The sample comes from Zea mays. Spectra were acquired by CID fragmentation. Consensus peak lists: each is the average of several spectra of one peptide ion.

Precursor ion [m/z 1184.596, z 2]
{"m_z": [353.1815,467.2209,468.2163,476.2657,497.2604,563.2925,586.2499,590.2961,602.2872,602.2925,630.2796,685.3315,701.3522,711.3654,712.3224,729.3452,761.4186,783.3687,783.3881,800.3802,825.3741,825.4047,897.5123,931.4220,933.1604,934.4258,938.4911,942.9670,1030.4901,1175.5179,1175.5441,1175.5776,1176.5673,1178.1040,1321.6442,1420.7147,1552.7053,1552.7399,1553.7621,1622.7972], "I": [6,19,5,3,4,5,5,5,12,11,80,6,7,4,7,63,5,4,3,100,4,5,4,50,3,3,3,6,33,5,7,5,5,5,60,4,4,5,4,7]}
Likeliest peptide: QVAANYVAMVPTGQIFDSSLEK
Chance of being right: 90%
Mods: none; Elemental formula: C105H166N26O34S; Calculated mass: 2367.1780 Da; Order not fixed by the main ion series: Q1-N5, Y6-V7, A8-M9, P11-Q14, F16-D17, S19-K22
Fragment assignments: 353.18 = b4-NH3 | 467.22 = b5-NH3 | 468.22 = b5-NH3 isotope | 476.27 = y4 | 497.26 = int(PTGQI) | 563.29 = y5 | 630.28 = b6-NH3 | 729.35 = b7-NH3 | 800.38 = b8-NH3 | 825.40 = y7 | 931.42 = b9-NH3 | 938.49 = y8 | 942.97 = y17++ | 1030.49 = b10-NH3 | 1175.58 = prec-H2O++ | 1321.64 = y12 | 1420.71 = y13 | 1622.80 = y15